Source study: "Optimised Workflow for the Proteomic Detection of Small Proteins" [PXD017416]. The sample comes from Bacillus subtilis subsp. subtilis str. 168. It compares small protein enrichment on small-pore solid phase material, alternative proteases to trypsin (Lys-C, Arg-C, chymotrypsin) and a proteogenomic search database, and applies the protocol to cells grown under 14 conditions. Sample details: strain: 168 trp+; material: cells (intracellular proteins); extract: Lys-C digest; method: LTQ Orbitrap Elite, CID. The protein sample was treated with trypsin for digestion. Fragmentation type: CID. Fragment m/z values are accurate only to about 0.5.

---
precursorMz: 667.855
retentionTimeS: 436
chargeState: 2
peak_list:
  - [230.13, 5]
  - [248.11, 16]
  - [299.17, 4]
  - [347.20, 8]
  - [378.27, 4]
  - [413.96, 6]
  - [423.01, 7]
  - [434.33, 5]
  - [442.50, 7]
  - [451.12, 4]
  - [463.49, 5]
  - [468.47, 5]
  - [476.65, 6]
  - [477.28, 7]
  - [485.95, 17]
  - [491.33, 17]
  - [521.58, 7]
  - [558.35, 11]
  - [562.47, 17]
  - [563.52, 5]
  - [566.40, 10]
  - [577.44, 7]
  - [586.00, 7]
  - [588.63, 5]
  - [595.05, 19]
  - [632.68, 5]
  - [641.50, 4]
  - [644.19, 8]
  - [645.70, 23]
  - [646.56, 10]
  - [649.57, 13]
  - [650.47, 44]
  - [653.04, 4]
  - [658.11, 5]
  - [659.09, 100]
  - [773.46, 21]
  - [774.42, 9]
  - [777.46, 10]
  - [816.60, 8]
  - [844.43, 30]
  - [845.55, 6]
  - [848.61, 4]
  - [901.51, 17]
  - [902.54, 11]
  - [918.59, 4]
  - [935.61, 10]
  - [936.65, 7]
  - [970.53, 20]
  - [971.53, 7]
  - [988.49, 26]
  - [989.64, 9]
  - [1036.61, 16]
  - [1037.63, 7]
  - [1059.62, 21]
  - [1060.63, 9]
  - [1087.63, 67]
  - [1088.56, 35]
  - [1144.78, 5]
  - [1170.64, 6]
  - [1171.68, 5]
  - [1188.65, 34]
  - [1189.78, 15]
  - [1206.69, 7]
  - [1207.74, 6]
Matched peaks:
y(2) +TK 248.11
y(3) +V 347.20
y(4) +S 434.33
y(5) +G 491.33
y(6) +A 562.47
y(8) +SQ 777.46
y(9) +A 848.61
y(10) +S 935.61
y(10)(2+) 468.47
y(11) +T 1036.61
b(3) +AAR 299.17
b(6) +TSA 558.35
b(8) +SQ 773.46
b(9) +A 844.43
b(10) +G 901.51
b(11) +S 988.49
b(12) +V 1087.63
b(13) +T 1188.65
b(13)(2+) 595.05
y(2)-H2O 230.13
y(10)-NH3 918.59
b(11)-H2O 970.53
b(13)-H2O 1170.64
a(12) 1059.62
p-H2O(2+) 659.09
y(6) 13C 563.52
b(8) 13C 774.42
b(9) 13C 845.55
b(10) 13C 902.54
y(10) 13C 936.65
b(11) 13C 989.64
y(11) 13C 1037.63
b(12) 13C 1088.56
b(13) 13C 1189.78
Ranking: {"AARTSASQAGSVTK": 0.99}
Modifications: none | Formula: C53H95N19O21 | Theoretical neutral mass: 1333.6950 Da | Share of listed intensity explained: 69% | Cleavages seen: 10 of 13 | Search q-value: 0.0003 | Organism: Bacillus subtilis | Observed mass: 1333.695 Da